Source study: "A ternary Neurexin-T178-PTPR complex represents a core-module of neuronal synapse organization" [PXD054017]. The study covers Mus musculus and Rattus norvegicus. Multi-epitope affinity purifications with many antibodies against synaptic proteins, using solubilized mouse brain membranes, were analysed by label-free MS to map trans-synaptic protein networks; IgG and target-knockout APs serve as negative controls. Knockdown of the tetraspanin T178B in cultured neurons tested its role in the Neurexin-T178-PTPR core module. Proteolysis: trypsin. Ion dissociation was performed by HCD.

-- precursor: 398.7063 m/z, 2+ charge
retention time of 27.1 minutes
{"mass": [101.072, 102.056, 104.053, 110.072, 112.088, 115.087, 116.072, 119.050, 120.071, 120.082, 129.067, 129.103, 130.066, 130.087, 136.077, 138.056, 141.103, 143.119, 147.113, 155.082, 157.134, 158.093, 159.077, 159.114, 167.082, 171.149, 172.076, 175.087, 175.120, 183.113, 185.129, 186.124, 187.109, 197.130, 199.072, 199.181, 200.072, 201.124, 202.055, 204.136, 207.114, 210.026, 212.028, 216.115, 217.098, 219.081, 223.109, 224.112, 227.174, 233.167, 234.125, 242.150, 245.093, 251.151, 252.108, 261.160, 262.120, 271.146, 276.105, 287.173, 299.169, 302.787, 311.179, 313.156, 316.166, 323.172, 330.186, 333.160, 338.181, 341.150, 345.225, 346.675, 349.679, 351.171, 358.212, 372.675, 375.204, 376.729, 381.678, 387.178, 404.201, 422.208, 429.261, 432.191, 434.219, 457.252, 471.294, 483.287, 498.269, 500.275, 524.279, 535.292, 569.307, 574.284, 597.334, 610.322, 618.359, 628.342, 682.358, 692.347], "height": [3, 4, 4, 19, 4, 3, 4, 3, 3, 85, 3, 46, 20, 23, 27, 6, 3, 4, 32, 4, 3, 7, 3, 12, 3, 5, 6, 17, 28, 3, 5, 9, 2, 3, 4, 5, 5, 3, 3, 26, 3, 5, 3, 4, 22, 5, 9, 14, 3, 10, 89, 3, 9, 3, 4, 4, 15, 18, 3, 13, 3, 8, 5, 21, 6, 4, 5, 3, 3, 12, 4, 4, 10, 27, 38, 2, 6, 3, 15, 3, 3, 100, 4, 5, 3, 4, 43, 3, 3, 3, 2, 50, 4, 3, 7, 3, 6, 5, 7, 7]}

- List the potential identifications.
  {"NFIAM[+15.9949]GK": "99%"}

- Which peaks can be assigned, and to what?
  104.053 is immonium M | 120.082 is immonium F | 129.103 is y1-H2O | 130.087 is y1-NH3 | 147.113 is y1 | 157.134 is int. IA-CO | 185.129 is int. IA | 186.124 is y2-H2O | 187.109 is y2-NH3 | 204.136 is y2 | 219.081 is int. AM[+15.9949] | 233.167 is int. FI-CO | 234.125 is a2 | 245.093 is b2-NH3 | 261.160 is int. FI | 262.120 is b2 | 287.173 is y3-CH4SO | 333.160 is y3-H2O | 351.171 is y3 | 358.212 is y4-CH4SO | 375.204 is b3 | 422.208 is y4 | 471.294 is y5-CH4SO | 535.292 is y5 | 618.359 is y6-CH4SO | 682.358 is y6

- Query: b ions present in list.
  b2 and b3.

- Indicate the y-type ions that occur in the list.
  y1, y2, y3, y4, y5 and y6.